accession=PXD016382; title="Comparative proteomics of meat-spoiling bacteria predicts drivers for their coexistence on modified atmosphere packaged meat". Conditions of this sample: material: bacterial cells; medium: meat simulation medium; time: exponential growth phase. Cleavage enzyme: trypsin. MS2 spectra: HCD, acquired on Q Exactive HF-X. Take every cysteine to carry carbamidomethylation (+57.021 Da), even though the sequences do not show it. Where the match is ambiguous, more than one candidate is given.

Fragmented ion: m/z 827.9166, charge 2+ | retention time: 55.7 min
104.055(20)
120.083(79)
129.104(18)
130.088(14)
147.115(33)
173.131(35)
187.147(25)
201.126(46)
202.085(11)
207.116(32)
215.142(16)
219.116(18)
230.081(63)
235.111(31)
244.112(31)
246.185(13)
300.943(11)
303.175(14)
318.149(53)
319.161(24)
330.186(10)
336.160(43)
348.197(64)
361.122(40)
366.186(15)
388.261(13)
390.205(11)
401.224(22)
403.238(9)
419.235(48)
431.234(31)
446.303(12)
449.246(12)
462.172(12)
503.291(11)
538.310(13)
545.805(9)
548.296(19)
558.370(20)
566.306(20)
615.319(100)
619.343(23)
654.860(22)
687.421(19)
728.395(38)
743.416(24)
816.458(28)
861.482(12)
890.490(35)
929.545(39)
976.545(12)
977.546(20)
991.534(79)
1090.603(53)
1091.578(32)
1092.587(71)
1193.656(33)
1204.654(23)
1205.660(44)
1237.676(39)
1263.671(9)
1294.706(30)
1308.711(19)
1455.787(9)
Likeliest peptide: NDMTTYLEEGIQIK
P(correct): 0.99
Modifications: none
Formula: C71H115N17O26S
Calculated mass: 1653.7920 Da
Error: +16.1 ppm
Share of listed intensity explained: 20%
Bonds covered: 8 of 13
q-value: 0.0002
Peak annotations: [(104.055, "imm M"), (129.104, "y1-H2O"), (130.088, "y1-NH3"), (147.115, "y1"), (202.085, "a2"), (230.081, "b2"), (361.122, "b3"), (388.261, "y3"), (462.172, "b4"), (558.370, "y5"), (816.458, "y7"), (929.545, "y8"), (1193.656, "y10"), (1294.706, "y11")]
Likely also present: SLFAFVTFKPQNEK (2+, m/z 828.46): b2 201.126, b3 348.197, y3 390.205, b4 419.235, b5 566.306, y5 615.319, y6 743.416, y7 890.490, y8 991.534, y9 1090.603, y10 1237.676, y11 1308.711, y12 1455.787